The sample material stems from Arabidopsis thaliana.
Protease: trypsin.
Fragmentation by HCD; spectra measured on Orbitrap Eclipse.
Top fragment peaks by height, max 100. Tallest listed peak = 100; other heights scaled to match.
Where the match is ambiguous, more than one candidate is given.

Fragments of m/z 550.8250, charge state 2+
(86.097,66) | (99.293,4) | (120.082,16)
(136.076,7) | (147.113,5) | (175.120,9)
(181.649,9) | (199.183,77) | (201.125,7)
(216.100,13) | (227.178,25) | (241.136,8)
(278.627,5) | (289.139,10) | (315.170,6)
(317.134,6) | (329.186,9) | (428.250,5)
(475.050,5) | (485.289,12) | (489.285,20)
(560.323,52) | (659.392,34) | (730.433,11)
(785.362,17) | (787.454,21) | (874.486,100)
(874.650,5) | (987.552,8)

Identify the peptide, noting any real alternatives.
LLSGAVAGAVSR [99%]

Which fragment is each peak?
ion	m/z
imm. L/I	86.097
y1	175.120
a2	199.183
internal LS	201.125
internal SGA	216.100
b2	227.178
internal SGAV	315.170
internal LSGA	329.186
y11-18(2+)	485.289
y5	489.285
y6	560.323
y7	659.392
y8	730.433
y9	787.454
y10	874.486

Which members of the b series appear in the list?
b2.

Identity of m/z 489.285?
m/z 489.285 is identified as y5, representing the last 5 residues (GAVSR), charge 1+.

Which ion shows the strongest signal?
m/z: 874.486 | Ion: y10 | Description: the last 10 residues (SGAVAGAVSR), charge 1+